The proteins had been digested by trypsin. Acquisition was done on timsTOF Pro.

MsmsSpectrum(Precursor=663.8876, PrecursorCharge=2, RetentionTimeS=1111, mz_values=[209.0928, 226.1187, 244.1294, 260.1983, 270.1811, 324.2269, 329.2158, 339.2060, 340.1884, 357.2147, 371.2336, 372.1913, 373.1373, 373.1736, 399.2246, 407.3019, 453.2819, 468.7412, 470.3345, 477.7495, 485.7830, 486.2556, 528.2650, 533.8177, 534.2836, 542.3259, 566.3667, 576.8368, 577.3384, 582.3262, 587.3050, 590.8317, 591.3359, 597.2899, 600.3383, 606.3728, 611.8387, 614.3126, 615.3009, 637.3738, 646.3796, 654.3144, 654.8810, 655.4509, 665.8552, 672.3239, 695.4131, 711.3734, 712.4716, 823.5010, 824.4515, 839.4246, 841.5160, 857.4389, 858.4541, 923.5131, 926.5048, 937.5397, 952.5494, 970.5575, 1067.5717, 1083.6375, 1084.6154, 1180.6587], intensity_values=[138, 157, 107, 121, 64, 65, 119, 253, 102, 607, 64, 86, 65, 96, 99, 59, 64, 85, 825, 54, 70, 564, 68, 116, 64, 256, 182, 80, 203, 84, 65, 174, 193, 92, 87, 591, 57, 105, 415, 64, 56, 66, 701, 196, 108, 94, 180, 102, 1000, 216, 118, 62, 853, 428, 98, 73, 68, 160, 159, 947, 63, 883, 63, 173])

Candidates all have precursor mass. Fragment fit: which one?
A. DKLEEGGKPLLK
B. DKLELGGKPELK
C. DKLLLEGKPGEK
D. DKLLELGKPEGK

Choice A (DKLEEGGKPLLK). Compare the matched b and y ions: 20 for A, 14 for B, 9 for C and 9 for D.

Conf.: confident, 99%
Peaks accounted for: b2-H2O at 226.1187, b2 at 244.1294, y2 at 260.1983, int. PLL at 324.2269, a3 at 329.2158, b3-H2O at 339.2060, b3-NH3 at 340.1884, b3 at 357.2147, int. EGGK at 372.1913, int. EEGG at 373.1373, b9-H2O 2+ at 468.7412, y4 at 470.3345, b9 2+ at 477.7495, y9 2+ at 485.7830, b4 at 486.2556, y10-NH3 2+ at 533.8177, y10 2+ at 542.3259, b11-NH3 2+ at 582.3262, a5 at 587.3050, b11 2+ at 590.8317, b11 2+ isotope at 591.3359, b5-H2O at 597.2899, y11 2+ at 606.3728, b5 at 615.3009, b6-H2O at 654.3144, prec-H2O 2+ at 654.8810, y6 at 655.4509, b6 at 672.3239, y7 at 712.4716, y8-H2O at 823.5010, b8-H2O at 839.4246, y8 at 841.5160, b8 at 857.4389, y9-H2O at 952.5494, y9 at 970.5575, b10 at 1067.5717, y10 at 1083.6375, b11 at 1180.6587